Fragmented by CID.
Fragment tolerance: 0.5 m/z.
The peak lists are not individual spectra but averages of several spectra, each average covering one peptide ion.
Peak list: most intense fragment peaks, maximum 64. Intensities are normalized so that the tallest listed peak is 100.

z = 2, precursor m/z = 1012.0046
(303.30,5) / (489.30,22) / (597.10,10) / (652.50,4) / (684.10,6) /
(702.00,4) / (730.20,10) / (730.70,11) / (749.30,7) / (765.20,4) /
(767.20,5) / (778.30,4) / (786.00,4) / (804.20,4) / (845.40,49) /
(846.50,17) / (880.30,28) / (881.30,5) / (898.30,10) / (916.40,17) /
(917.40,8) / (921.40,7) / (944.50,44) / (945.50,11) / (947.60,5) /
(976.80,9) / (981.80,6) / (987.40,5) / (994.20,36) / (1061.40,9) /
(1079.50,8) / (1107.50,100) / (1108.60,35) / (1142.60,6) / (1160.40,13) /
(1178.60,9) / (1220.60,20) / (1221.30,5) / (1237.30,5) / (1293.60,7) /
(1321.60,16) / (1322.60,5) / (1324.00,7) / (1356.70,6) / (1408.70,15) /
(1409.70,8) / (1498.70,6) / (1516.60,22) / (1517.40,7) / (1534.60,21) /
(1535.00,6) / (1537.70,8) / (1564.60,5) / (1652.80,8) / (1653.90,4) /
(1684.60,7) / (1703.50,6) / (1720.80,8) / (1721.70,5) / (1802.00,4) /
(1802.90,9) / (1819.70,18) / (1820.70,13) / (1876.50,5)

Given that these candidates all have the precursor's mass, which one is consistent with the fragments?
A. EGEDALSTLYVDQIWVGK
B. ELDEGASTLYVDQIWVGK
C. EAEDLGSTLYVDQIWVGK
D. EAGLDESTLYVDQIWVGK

Best fit: D

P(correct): 99%
Labelled peaks: y3 303.30 | y4 489.30 | b6-H2O 597.10 | y11-H2O^2 652.50 | b7-H2O 684.10 | y6 730.20 | y7 845.40 | y7 iso1 846.50 | b9-H2O 898.30 | b9 916.40 | b9 iso1 917.40 | y8 944.50 | y8 iso1 945.50 | y17^2 947.60 | b10-H2O 1061.40 | b10 1079.50 | y9 1107.50 | y9 iso1 1108.60 | b11-H2O 1160.40 | b11 1178.60 | y10 1220.60 | b12 1293.60 | y11 1321.60 | y11 iso1 1322.60 | y12 1408.70 | y12 iso1 1409.70 | b14-H2O 1516.60 | b14-H2O iso1 1517.40 | b14 1534.60 | y13 1537.70 | y14 1652.80 | y14 iso1 1653.90 | b15 1720.80 | b15 iso1 1721.70 | b16-NH3 1802.90 | b16 1819.70 | b16 iso1 1820.70